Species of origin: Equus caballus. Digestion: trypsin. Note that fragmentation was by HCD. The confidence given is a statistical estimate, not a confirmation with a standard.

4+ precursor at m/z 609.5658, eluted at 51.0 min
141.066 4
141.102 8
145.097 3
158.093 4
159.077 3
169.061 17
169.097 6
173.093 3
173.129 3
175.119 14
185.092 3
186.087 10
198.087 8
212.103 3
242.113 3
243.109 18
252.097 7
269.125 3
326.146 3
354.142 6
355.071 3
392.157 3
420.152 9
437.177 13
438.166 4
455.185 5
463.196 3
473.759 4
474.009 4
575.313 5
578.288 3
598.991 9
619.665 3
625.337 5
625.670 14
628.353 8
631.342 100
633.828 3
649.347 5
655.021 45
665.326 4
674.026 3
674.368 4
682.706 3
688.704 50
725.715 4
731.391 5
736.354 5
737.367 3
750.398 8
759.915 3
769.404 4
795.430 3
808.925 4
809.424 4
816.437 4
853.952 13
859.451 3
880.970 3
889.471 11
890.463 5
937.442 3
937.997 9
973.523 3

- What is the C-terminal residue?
  Arginine, i.e. R.

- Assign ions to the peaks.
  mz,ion
175.119,y_1+ +R
578.288,y_6+
665.326,y_7+ +S
736.354,y_8+ +A
633.828,y_12++
575.313,y_16+++
598.991,y_17+++ +A
631.342,y_18+++ +P
655.021,y_19+++ +A
688.704,y_20+++ +T
731.391,y_21+++ +Q
750.398,y_22+++ +G
769.404,y_23+++ +G
158.093,y_1-NH3+
973.523,y_10-H2O+
759.915,y_14-NH3++
853.952,y_16-NH3++
889.471,y_17-NH3++
937.997,y_18-NH3++
169.061,b_2-H2O+
354.142,b_4-H2O+
455.185,b_5-H2O+
159.077,a_2+
141.102,int(AP-CO)
145.097,int(TA-CO)
169.097,int(AP)
173.093,int(TA)
186.087,int(GQ)
243.109,int(GGQ)

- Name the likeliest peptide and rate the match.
    EGGQTAPASTRLFQVRASSSGATR, near certain

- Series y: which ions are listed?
  y1, y6, y7, y8, y12, y16, y17, y18, y19, y20, y21, y22 and y23.

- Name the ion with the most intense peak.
  Peak at m/z 631.342, assigned y_18+++: the last 18 residues (PASTRLFQVRASSSGATR), charge 3+.

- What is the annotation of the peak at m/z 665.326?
  m/z 665.326: y_7+, the last 7 residues (SSSGATR), charge 1+.